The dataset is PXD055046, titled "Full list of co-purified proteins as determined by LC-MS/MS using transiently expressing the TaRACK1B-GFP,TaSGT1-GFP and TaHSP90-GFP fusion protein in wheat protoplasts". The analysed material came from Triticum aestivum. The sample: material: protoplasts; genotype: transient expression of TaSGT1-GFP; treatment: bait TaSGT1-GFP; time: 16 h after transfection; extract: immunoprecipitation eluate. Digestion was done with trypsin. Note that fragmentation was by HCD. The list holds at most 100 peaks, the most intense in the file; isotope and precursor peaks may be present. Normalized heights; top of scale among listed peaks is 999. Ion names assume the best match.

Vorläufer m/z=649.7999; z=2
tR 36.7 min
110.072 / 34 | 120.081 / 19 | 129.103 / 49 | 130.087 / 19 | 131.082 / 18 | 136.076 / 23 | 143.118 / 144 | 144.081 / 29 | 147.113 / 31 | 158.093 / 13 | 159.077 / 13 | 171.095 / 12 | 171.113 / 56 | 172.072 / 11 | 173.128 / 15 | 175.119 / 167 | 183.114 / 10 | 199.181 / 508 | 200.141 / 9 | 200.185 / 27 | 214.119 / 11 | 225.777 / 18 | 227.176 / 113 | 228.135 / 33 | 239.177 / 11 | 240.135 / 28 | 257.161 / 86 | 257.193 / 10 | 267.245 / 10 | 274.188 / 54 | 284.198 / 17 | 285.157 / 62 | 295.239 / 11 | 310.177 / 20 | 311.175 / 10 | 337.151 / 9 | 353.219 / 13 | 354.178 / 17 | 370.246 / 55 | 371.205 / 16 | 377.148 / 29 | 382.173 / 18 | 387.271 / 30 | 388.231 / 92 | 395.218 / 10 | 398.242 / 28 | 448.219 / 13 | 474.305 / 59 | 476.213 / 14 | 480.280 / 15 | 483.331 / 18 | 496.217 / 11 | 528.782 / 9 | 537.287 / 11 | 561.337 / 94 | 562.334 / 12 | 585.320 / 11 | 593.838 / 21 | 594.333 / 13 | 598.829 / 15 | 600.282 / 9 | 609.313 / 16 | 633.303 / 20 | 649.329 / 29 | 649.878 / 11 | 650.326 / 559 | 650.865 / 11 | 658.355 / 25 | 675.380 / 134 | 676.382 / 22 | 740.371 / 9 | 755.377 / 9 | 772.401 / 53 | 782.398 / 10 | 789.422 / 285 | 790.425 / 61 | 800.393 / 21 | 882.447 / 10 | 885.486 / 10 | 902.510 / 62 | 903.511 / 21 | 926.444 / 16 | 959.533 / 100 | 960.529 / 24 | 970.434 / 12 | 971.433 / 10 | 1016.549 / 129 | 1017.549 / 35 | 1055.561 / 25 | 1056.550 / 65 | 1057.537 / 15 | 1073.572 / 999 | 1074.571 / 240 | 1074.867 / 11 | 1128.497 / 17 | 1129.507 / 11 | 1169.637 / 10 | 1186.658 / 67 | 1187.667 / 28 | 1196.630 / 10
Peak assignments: 143.118 = a2, 171.113 = b2, 129.103 = y1-H2O, 147.113 = y1, 240.135 = b3-H2O, 136.076 = Imm-Y, 310.177 = y2, 130.087 = y1-NH3, 1128.497 = y10, 609.313 = y5, 480.280 = y4, 970.434 = y8, 1129.507 = y10 13C, 311.175 = b4-H2O, 971.433 = y8 13C, 740.371 = y6
Match: GISADDMEAVYK, probability 0.90
Formula: C55H87N13O21S; Matched intensity: 8%; Bond coverage: 7 of 11
Looks chimeric with: LLGGGLNNSSIVR, 2+, precursor 650.37. Ions: 175.119 = y1, 227.176 = b2, 274.188 = y2, 284.198 = b3, 387.271 = y3, 398.242 = b5, 474.305 = y4, 561.337 = y5, 675.380 = y6, 789.422 = y7, 902.510 = y8, 959.533 = y9, 1016.549 = y10, 1073.572 = y11, 1186.658 = y12